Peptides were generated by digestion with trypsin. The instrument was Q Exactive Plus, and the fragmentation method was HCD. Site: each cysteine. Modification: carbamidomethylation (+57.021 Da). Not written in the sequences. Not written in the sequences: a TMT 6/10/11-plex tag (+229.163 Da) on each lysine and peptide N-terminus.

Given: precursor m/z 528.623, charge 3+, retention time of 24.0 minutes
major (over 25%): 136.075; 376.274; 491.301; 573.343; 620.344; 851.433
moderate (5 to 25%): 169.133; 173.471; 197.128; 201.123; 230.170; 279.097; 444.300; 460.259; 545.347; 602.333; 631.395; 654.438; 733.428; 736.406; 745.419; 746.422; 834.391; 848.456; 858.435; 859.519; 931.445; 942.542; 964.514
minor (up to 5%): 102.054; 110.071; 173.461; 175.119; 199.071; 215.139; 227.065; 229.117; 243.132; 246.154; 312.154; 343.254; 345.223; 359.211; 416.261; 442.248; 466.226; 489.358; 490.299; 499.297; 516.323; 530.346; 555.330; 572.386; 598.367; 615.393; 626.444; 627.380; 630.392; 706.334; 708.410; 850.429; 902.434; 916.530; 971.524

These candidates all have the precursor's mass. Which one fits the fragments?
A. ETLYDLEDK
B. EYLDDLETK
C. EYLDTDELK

Option A. Compare the matched b and y ions: 12 for A, 2 for B and 5 for C.

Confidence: 99%
Peak identities: 102.054 = imm. E, 136.075 = imm. Y, 197.128 = internal-TL-H2O, 201.123 = internal-DL-CO, 215.139 = internal-TL, 229.117 = internal-DL, 230.170 = tag ion, 243.132 = internal-LE, 246.154 = y2^2, 279.097 = internal-YD, 359.211 = b1, 376.274 = y1, 442.248 = b2-H2O, 460.259 = b2, 491.301 = y2, 545.347 = a3, 555.330 = b3-H2O, 573.343 = b3, 602.333 = y3-H2O, 620.344 = y3, 708.410 = a4, 733.428 = y4, 736.406 = b4, 848.456 = y5, 851.433 = b5, 964.514 = b6